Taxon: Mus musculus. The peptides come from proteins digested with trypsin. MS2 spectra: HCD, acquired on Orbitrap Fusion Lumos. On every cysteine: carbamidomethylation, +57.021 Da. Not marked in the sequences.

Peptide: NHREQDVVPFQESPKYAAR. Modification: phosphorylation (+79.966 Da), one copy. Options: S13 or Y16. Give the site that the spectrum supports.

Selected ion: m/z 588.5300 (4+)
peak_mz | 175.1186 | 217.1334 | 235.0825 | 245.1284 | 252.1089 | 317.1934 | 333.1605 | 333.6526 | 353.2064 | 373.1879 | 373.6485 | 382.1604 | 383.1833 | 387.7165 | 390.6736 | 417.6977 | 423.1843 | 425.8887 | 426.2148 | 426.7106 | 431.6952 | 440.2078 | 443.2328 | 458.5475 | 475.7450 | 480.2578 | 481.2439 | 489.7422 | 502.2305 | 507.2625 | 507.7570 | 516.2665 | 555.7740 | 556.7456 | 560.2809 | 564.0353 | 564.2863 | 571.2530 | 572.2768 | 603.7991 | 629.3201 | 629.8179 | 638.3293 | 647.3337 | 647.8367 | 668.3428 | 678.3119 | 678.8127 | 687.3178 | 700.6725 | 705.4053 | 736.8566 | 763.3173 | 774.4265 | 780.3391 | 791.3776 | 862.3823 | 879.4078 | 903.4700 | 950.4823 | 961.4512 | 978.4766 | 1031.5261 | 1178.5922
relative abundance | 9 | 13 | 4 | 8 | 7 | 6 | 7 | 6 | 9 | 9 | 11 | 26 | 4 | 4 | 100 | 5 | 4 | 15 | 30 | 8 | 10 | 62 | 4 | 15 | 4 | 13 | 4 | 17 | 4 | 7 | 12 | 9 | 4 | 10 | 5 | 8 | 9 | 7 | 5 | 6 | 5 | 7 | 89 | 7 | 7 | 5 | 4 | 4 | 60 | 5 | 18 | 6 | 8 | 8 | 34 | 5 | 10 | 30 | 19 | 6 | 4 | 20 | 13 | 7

The modification resides on S13; written in full, NHREQDVVPFQES(+79.97)PKYAAR. Agreement with y6++ at 353.2064, y4 at 480.2578 and y6 at 705.4053 is found for S13 but not for Y16.

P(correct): 0.99
Peaks accounted for:
- 390.6736: b6++
- 638.3293: y11-H3PO4++
- 440.2078: b7++
- 687.3178: y11++
- 780.3391: b6
- 879.4078: b7
- 382.1604: b6-NH3++
- 978.4766: b8
- 903.4700: y8-H3PO4
- 705.4053: y6
- 489.7422: b8++
- 458.5475: y11+++
- 1031.5261: y9-H3PO4
- 217.1334: internal-PF-CO
- 480.2578: y4
- 431.6952: b7-NH3++
- 556.7456: y9-NH3++
- 862.3823: b7-NH3
- 564.2863: prec-H3PO4++++ 13C
- 516.2665: y9-H3PO4++
- 353.2064: y6++
- 175.1186: y1
- 373.1879: internal-PFQ
- 564.0353: prec-H3PO4++++
- 774.4265: y7-H3PO4
- 245.1284: internal-PF
- 763.3173: b6-NH3
- 252.1089: b2
- 333.1605: b5++
- 1178.5922: y10-H3PO4
- 950.4823: a8
- 317.1934: y3
- 736.8566: y12++
- 700.6725: y17+++
- 961.4512: b8-NH3
- 387.7165: y7-H3PO4++
- 502.2305: internal-PFQE
- 678.8127: y11-H2O++ 13C
- 678.3119: y11-H2O++
- 235.0825: b2-NH3